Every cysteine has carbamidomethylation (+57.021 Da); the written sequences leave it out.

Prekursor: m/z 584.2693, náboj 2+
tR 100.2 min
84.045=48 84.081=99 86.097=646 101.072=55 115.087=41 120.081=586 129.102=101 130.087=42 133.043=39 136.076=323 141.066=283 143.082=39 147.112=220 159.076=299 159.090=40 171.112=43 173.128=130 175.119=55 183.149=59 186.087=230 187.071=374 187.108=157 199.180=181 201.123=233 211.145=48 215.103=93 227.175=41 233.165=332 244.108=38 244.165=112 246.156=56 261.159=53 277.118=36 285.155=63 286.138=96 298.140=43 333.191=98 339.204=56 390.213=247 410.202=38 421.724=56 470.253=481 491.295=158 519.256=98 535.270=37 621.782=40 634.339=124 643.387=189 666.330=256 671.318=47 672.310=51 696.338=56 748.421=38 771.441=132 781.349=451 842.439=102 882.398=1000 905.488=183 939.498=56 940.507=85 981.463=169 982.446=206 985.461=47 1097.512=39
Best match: ADVTDFEGWK, confident
Modified residues: none
Chemical formula: C53H74N12O18
Monoisotopic mass: 1166.5244 Da
Mass error: -0.3 ppm
Matched intensity: 47%
Protein: Galectin-3-binding protein (LGALS3BP, Q08380)
Position in protein: 532-541
Taxon: Homo sapiens
Neutral mass: 1166.524 Da
Peaks accounted for: 84.045: immonium E-18, 84.081: immonium K-17, 120.081: immonium F, 129.102: y1-18, 130.087: y1-17, 147.112: y1, 159.076: a2, 159.090: immonium W, 173.128: int(VT-28), 187.071: b2, 187.108: int(DV-28), 201.123: int(VT), 215.103: int(DV), 244.108: int(GW), 277.118: int(FE), 286.138: b3, 333.191: y2, 390.213: y3, 519.256: y4, 781.349: y6, 882.398: y7, 981.463: y8

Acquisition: The sample was obtained from Homo sapiens. Exosomes secreted by four epithelial ovarian cancer cell lines (OVCAR3, OVCAR433, OVCAR5, SKOV3) were profiled by shotgun proteomics to achieve deep coverage. The exosome proteomes were compared with public exosome data and the NCI 60 cell line proteome; each cell line was sampled at different passages with duplicate injections. Peptide fragmentation: HCD.